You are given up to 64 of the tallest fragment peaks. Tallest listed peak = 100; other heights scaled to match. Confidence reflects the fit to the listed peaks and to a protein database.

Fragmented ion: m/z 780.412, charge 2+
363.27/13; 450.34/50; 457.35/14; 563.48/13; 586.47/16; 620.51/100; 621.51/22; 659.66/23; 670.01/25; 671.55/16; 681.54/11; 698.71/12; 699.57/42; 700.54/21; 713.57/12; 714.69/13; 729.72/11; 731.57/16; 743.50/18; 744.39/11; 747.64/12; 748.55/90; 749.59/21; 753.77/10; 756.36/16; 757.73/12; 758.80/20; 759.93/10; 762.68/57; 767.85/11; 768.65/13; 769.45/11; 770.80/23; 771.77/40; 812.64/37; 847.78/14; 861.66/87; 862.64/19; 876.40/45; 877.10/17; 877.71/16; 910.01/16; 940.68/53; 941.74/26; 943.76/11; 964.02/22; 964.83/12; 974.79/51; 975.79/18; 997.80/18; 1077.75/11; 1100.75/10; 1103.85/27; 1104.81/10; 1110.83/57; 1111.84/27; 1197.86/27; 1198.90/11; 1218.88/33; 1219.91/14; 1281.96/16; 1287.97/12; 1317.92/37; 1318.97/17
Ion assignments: y3 +SEK = 363.27, y4 +S = 450.34, y5 +L = 563.48, y6 +G = 620.51, y7 +Q = 748.55, y8 +L = 861.66, y9 +L = 974.79, y10 +E = 1103.85, y11 +D = 1218.88, y12 +V = 1317.92, y12^2 = 659.66, b4 = 457.35, b5 +E = 586.47, b6 +L = 699.57, b7 +L = 812.64, b8 +Q = 940.68, b9 +G = 997.80, b10 +L = 1110.83, b11 +S = 1197.86, y7-NH3 = 731.57, b6-H2O = 681.54, a6 = 671.55, prec-H2O^2 = 771.77, y6 M+1 = 621.51, b6 M+1 = 700.54, y7 M+1 = 749.59, y8 M+1 = 862.64, b8 M+1 = 941.74, y9 M+1 = 975.79, y10 M+1 = 1104.81, b10 M+1 = 1111.84, b11 M+1 = 1198.90, y11 M+1 = 1219.91, y12 M+1 = 1318.97
Ranked matches:
- LEVDELLQGLSSEK	99%
Mods: none | Chemical formula: C67H114N16O26 | Calculated mass: 1558.8090 Da | Intensity explained: 68% | Bonds covered: 10 of 13 | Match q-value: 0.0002 | Protein's organism: Selaginella moellendorffii

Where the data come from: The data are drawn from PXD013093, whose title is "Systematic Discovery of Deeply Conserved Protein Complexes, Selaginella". This one is from Selaginella moellendorffii. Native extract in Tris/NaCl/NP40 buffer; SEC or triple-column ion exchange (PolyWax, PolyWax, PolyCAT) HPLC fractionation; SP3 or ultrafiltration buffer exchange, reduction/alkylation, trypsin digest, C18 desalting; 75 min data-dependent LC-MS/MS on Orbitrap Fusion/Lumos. Conditions of this sample: run type: fraction series; material: green tissue; extract: native protein extract, size exclusion chromatography; fraction: SEC fraction 05. The protease used was trypsin. Instrument of acquisition: Orbitrap Fusion Lumos. Fragment m/z values are accurate only to about 0.5.